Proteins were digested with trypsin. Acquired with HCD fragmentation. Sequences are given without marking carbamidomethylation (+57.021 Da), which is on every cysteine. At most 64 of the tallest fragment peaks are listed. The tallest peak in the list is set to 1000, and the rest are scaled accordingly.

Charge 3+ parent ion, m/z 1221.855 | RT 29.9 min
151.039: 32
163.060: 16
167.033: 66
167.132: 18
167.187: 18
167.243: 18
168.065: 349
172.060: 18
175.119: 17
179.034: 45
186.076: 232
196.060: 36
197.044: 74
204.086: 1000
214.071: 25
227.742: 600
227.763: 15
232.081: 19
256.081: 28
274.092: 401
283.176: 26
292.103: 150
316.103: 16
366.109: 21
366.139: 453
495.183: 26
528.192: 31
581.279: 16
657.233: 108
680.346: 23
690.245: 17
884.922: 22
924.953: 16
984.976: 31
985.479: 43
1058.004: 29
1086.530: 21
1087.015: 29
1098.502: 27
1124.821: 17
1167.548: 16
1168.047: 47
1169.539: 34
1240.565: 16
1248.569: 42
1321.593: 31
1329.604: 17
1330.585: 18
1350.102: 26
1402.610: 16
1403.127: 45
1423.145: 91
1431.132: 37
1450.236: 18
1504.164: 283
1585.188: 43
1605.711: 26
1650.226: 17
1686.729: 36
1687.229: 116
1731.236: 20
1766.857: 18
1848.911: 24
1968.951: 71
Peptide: ISPGKN[Glycan:HexNAc4Hex4Fuc1NeuAc1]ATGMEVGWYR
Match probability: 0.90
Also possible: none
Modified residues: an N-glycan of composition HexNAc4Hex4Fuc1NeuAc1 on N6
Calculated mass: 3662.5439 Da
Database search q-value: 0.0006
Observed mass: 3662.543 Da
Fragment matches: [(175.119, "y1"), (581.279, "y4"), (680.346, "y5"), (1098.502, "y9"), (1169.539, "y10"), (1086.530, "b11"), (168.065, "HexNAc-2H2O"), (186.076, "HexNAc-H2O"), (204.086, "HexNAc"), (274.092, "NeuAc-H2O"), (292.103, "NeuAc"), (366.139, "HexHexNAc"), (528.192, "Hex2HexNAc"), (657.233, "HexHexNAcNeuAc"), (984.976, "Y1²⁺"), (1058.004, "Y1+Fuc²⁺"), (1167.548, "Y3²⁺"), (1248.569, "Y4²⁺"), (1329.604, "Y5²⁺"), (1968.951, "Y1"), (283.176, "PGK internal"), (985.479, "Y1²⁺+i")]